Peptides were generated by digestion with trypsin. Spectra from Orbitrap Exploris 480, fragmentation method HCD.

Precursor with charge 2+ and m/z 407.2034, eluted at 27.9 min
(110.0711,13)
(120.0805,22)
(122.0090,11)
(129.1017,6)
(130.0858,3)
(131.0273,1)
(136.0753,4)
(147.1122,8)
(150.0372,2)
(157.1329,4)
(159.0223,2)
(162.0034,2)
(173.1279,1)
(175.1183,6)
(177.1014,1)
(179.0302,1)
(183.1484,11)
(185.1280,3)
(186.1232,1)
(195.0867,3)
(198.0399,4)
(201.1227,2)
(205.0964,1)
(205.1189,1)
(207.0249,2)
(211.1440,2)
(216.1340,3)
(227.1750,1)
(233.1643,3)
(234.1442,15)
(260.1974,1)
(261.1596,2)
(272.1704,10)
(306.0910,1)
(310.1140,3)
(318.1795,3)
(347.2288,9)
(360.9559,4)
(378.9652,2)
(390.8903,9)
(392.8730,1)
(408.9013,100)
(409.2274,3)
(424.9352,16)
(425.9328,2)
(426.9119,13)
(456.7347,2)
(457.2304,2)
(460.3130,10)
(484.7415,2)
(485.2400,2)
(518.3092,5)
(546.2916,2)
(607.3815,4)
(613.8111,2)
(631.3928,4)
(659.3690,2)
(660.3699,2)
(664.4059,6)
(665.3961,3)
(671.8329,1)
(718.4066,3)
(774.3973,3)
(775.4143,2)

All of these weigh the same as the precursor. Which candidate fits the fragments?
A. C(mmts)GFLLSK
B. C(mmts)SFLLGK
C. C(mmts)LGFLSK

C(mmts)GFLLSK, option A.

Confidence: 99%
Fragment assignments: 147.1122 y1; 234.1442 y2; 347.2288 y3; 460.3130 y4; 607.3815 y5; 664.4059 y6; 207.0249 b2; 129.1017 y1-H2O; 130.0858 y1-NH3; 216.1340 y2-H2O; 122.0090 a1; 179.0302 a2; 318.1795 internal GFL; 120.0805 imm(F)